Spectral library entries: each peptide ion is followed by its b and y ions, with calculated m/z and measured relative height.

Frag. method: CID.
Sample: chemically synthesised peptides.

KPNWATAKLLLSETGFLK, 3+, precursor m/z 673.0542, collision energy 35
204.136 1 y3(2+)
226.155 4 b2
260.197 8 y2
263.642 1 b4(2+)
283.171 2 y5(2+)
299.161 4 b5(2+)
340.198 7 b3
347.692 2 y6(2+)
349.685 2 b6(2+)
385.203 5 b7(2+)
391.208 1 y7(2+)
407.265 4 y3
447.750 6 y8(2+)
449.251 5 b8(2+)
464.287 10 y4
504.292 8 y9(2+)
505.793 46 b9(2+)
526.277 13 b4
560.834 14 y10(2+)
562.335 31 b10(2+)
565.334 18 y5
597.314 24 b5
618.877 55 b11(2+)
624.882 22 y11(2+)
660.400 61 y12(2+)
662.393 16 b12(2+)
694.377 22 y6
698.362 11 b6
710.924 10 y13(2+)
726.914 8 b13(2+)
746.443 9 y14(2+)
769.399 34 b7
777.438 14 b14(2+)
781.409 100 y7
805.949 9 b15(2+)
839.482 21 y15(2+)
879.483 29 b16(2+)
894.493 93 y8
896.504 20 y16(2+)
897.494 25 b8
936.025 35 b17(2+)
945.030 34 y17(2+)
1007.577 38 y9
1010.578 5 b9
1120.661 19 y10
1123.662 2 b10
1248.756 1 y11

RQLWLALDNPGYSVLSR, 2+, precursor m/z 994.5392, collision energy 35
375.235 9 y3
398.251 6 b3
474.303 12 y4
496.762 3 y9(2+)
561.336 18 y5
584.330 24 b4
632.844 3 b11(2+)
697.414 29 b5
702.878 6 y13(2+)
714.375 24 b12(2+)
724.399 15 y6
768.452 41 b6
781.420 85 y7
795.917 3 y14(2+)
878.473 100 y8
881.536 74 b7
907.483 29 b16(2+)
992.516 6 y9
996.562 24 b8
1107.543 35 y10
1110.605 94 b9
1220.627 26 y11
1264.680 15 b11
1291.664 35 y12
1404.748 21 y13
1427.743 15 b12
1514.775 9 b13
1590.828 15 y14
1613.844 12 b14
1703.911 15 y15
1726.927 6 b15
1813.960 18 b16
1831.970 26 y16

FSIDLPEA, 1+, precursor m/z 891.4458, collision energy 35
316.150 65 y3
348.192 2 b3
429.234 15 y4
463.219 18 b4
544.261 8 y5
576.303 100 b5
657.345 6 y6
673.356 24 b6
744.377 5 y7
802.398 27 b7

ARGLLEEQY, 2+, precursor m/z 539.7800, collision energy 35
182.081 26 y1
228.146 6 b2
310.140 14 y2
385.214 18 b7(2+)
398.251 16 b4
439.182 19 y3
449.243 100 b8(2+)
504.261 6 y8(2+)
511.335 97 b5
568.225 11 y4
640.378 67 b6
681.309 8 y5
769.420 45 b7
851.415 10 y7
897.479 75 b8

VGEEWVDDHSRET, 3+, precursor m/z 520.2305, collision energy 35
157.097 2 b2
203.108 2 y3(2+)
286.140 3 b3
315.154 2 y5(2+)
372.667 10 y6(2+)
405.209 1 y3
415.182 4 b4
430.181 8 y7(2+)
479.715 10 y8(2+)
492.241 9 y4
572.755 16 y9(2+)
577.741 1 b10(2+)
601.262 2 b5
629.300 3 y5
637.276 28 y10(2+)
700.330 1 b6
701.797 47 y11(2+)
730.308 100 y12(2+)
744.327 2 y6
815.357 2 b7
859.354 1 y7

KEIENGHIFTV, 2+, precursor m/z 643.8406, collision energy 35
219.134 12 y2
258.145 4 b2
308.676 2 y5(2+)
366.202 12 y3
371.229 6 b3
404.701 34 b7(2+)
461.243 65 b8(2+)
479.286 2 y4
500.271 9 b4
534.777 97 b9(2+)
579.793 2 y10(2+)
585.301 100 b10(2+)
614.314 3 b5
616.345 8 y5
671.336 3 b6
673.367 5 y6
787.410 11 y7
808.395 44 b7
916.452 8 y8
921.479 73 b8
1029.536 11 y9
1068.547 25 b9
1158.579 11 y10

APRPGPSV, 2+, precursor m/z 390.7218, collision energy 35
118.086 7 y1
169.097 6 b2
205.118 4 y2
288.666 24 b6(2+)
302.171 17 y3
325.198 87 b3
332.182 91 b7(2+)
355.203 74 y7(2+)
359.193 17 y4
456.245 100 y5
479.272 41 b5
576.325 2 b6
612.346 19 y6
663.357 48 b7
709.399 7 y7

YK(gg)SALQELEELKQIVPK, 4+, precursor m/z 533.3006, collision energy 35
244.166 4 y2
282.642 1 b4(2+)
339.184 22 b5(2+)
343.234 3 y3
356.739 2 y6(2+)
399.580 2 y10(3+)
403.214 29 b6(2+)
406.208 3 b2
413.281 6 y7(2+)
442.594 3 y11(3+)
456.318 2 y4
467.735 14 b7(2+)
477.803 4 y8(2+)
485.280 45 y12(3+)
493.241 1 b3
522.975 7 y13(3+)
524.277 9 b8(2+)
542.324 11 y9(2+)
546.654 2 y14(3+)
564.278 13 b4
575.665 7 y15(3+)
584.377 3 y5
598.866 32 y10(2+)
653.320 2 b10(2+)
656.377 1 y16(3+)
663.387 100 y11(2+)
677.362 30 b5
709.862 6 b11(2+)
727.417 87 y12(2+)
773.909 2 b12(2+)
783.959 3 y13(2+)
805.420 4 b6
837.938 2 b13(2+)
934.463 2 b7

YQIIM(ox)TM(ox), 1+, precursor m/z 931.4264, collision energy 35
267.101 10 y2
292.129 11 b2
405.213 16 b3
414.136 83 y3
518.297 23 b4
527.220 69 y4
640.304 59 y5
665.333 100 b5
766.380 80 b6
768.363 3 y6

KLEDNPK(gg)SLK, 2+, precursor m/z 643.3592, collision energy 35
242.186 7 b2
260.197 5 y2
347.229 13 y3
371.229 8 b3
458.248 2 y7(2+)
470.248 2 b7(2+)
486.256 61 b4
513.764 2 b8(2+)
522.770 4 y8(2+)
570.306 7 b9(2+)
579.312 15 y9(2+)
589.367 6 y4
600.299 8 b5
686.420 45 y5
697.352 3 b6
800.462 100 y6
915.489 33 y7
939.489 13 b7
1026.521 13 b8
1044.532 56 y8
1139.605 21 b9
1157.616 46 y9

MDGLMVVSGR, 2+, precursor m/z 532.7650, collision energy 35
232.140 7 y2
247.075 10 b2
304.096 12 b3
319.172 35 y3
417.180 35 b4
418.241 74 y4
517.309 71 y5
548.221 18 b5
647.289 36 b6
648.350 100 y6
746.358 19 b7
761.434 5 y7
818.455 31 y8
833.390 6 b8
890.411 2 b9
933.482 11 y9

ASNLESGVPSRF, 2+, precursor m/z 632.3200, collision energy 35
273.119 1 b3
322.187 1 y2
386.203 3 b4
409.219 1 y3
506.272 100 y4
515.246 5 b5
549.781 11 b11(2+)
553.285 2 y10(2+)
602.278 4 b6
605.341 5 y5
659.299 2 b7
662.362 10 y6
749.394 17 y7
758.368 44 b8
878.437 12 y8
991.521 2 y9

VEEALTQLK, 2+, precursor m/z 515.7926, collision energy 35
229.118 36 b2
260.197 4 y2
358.161 12 b3
388.255 10 y3
401.737 7 y7(2+)
429.198 11 b4
466.258 4 y8(2+)
489.303 36 y4
542.282 17 b5
602.387 20 y5
643.330 5 b6
673.424 25 y6
771.388 4 b7
802.467 100 y7
884.472 8 b8
931.509 6 y8

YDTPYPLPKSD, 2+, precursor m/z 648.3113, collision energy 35
221.077 3 y2
279.098 15 b2
280.158 1 y5(2+)
349.172 8 y3
380.145 20 b3
410.216 3 y7(2+)
446.225 100 y4
458.742 10 y8(2+)
477.198 3 b4
509.266 36 y9(2+)
559.309 5 y5
566.780 2 y10(2+)
581.793 9 b10(2+)
640.261 31 b5
656.361 66 y6
737.314 2 b6
819.425 7 y7
850.398 57 b7
916.477 57 y8
947.451 4 b8
1017.525 17 y9
1075.546 6 b9
1132.552 2 y10
1162.578 1 b10